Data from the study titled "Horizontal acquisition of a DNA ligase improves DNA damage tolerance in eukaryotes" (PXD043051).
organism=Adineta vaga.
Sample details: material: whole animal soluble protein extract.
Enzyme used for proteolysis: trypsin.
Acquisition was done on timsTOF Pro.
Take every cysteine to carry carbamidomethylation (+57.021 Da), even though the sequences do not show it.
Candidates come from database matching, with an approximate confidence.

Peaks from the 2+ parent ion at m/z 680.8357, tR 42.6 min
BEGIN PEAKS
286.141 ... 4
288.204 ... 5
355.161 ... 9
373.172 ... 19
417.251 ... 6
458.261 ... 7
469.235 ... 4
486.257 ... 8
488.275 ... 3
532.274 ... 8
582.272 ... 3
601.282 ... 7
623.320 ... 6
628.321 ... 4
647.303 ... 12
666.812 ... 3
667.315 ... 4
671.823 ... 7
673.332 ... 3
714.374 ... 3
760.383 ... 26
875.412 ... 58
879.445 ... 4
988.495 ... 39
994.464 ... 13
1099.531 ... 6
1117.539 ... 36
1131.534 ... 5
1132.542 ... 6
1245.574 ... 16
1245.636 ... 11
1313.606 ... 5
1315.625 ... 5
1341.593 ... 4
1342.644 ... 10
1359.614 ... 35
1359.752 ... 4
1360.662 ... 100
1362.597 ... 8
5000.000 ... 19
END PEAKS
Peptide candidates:
  DKEIDLDDELR, 0.99
Modifications: none; Chemical formula: C56H93N15O24; Error: +3.7 ppm; Matched intensity: 70%; Bonds covered: 9 of 10; Residues the ladder does not order: L10-R11
Fragment annotation:
y2	288.20
b3-H2O	355.16
b3	373.17
y3	417.25
a4	458.26
b4	486.26
y4	532.27
b5	601.28
y10²⁺	623.32
y5	647.30
p-H2O²⁺	671.82
b6	714.37
y6	760.38
y7	875.41
y8	988.50
y9-H2O	1099.53
y9	1117.54
y10	1245.64
p	1360.66